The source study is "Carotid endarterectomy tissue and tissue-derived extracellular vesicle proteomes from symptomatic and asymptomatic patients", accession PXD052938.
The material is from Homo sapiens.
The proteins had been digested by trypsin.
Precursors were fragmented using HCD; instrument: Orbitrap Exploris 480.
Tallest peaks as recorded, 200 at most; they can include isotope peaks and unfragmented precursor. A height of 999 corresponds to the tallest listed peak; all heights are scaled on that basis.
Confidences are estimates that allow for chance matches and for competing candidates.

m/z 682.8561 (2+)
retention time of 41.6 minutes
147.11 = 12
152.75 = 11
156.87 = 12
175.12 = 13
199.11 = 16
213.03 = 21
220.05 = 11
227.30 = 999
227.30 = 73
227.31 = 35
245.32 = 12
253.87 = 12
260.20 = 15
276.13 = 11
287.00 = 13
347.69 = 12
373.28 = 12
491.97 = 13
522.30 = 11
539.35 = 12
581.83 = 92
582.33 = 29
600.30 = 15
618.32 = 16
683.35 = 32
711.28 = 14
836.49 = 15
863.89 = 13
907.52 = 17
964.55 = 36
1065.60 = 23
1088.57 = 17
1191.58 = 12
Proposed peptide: DSPTGANSYVIIK
ID confidence: 90%
Could also be: none found
Mods: none; Precursor error: -0.5 ppm; Intensity explained: 15%; Bond coverage: 8 of 12; From protein: Calpain-5 (CAPN5, O15484); Protein's organism: Homo sapiens
Peaks accounted for:
581.83	y11²⁺
964.55	y9
582.33	y11²⁺ M+1
1065.60	y10
907.52	y8
260.20	y2
836.49	y7
147.11	y1
373.28	y3